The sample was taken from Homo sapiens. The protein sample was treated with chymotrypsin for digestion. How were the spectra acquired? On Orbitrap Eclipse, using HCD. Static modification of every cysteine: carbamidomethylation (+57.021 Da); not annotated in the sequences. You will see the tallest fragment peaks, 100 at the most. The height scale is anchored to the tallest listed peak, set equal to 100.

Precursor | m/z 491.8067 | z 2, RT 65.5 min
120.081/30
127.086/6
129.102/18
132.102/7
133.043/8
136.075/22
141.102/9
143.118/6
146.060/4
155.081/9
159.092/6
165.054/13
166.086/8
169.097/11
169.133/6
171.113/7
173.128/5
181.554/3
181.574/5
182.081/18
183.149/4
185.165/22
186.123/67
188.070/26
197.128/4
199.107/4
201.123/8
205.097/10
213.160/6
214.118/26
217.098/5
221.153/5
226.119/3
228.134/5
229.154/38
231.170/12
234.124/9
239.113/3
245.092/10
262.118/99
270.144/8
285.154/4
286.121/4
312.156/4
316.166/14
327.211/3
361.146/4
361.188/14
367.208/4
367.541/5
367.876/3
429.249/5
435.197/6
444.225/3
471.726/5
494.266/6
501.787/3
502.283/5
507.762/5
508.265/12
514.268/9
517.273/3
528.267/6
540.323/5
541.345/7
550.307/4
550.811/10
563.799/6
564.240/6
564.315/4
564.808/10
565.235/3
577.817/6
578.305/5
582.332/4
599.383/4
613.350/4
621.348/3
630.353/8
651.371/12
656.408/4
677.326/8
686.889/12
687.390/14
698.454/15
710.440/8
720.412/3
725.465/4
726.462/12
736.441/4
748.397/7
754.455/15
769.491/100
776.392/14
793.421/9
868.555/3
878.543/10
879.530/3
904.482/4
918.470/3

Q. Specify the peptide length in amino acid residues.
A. Its length is 9 residues.

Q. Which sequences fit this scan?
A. NVAVRITPL
Confidence: very high

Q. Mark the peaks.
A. 132.102 y1+, 186.123 a2+, 214.118 b2+, 229.154 y2+, 285.154 b3+, 327.211 b6++, 540.323 b5+, 599.383 y5+, 698.454 y6+, 726.462 a7+, 736.441 b7-H2O+, 754.455 b7+, 769.491 y7+, 868.555 y8+

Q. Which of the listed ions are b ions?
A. b2, b3, b5, b6 and b7.

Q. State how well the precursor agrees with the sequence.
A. The theoretical m/z is 491.8058, which gives an error of +1.8 ppm.